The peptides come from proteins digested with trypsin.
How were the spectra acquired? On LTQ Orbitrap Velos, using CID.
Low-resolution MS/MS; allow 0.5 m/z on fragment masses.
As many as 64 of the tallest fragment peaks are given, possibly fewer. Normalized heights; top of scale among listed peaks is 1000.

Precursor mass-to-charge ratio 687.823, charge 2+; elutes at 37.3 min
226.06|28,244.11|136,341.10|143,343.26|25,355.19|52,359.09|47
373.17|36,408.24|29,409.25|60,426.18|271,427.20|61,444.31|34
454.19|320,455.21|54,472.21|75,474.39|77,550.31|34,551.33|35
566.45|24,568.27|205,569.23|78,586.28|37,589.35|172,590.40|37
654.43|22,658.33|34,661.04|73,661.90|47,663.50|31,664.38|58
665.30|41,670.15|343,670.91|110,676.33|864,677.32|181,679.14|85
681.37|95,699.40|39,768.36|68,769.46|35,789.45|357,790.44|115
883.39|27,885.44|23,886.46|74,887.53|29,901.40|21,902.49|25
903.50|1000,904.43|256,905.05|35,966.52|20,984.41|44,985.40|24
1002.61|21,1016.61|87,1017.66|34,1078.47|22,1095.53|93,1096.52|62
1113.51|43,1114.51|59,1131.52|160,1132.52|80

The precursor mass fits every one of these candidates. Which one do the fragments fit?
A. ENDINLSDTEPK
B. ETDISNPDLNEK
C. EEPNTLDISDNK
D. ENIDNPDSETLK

Candidate A, ENDINLSDTEPK. Tally of matched b and y ions: 16 for A, 1 for B, 2 for C and 8 for D.

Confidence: 99%
Peaks accounted for:
* 244.11 = b2+ or y2+
* 341.10 = b3-H2O+
* 355.19 = y3-H2O+
* 359.09 = b3+
* 373.17 = y3+
* 444.31 = a4+
* 454.19 = b4-H2O+
* 472.21 = b4+
* 474.39 = y4+
* 568.27 = b5-H2O+
* 586.28 = b5+
* 589.35 = y5+
* 590.40 = y5+ isotope
* 658.33 = y6-H2O+
* 676.33 = y6+
* 677.32 = y6+ isotope
* 679.14 = precursor-H2O++
* 681.37 = b6-H2O+
* 699.40 = b6+
* 768.36 = b7-H2O+
* 789.45 = y7+
* 790.44 = y7+ isotope
* 883.39 = b8-H2O+
* 885.44 = y8-H2O+
* 886.46 = y8-NH3+
* 887.53 = y8-NH3+ isotope
* 901.40 = b8+
* 903.50 = y8+
* 904.43 = y8+ isotope
* 984.41 = b9-H2O+
* 1002.61 = b9+
* 1016.61 = y9+
* 1017.66 = y9+ isotope
* 1131.52 = b10+ or y10+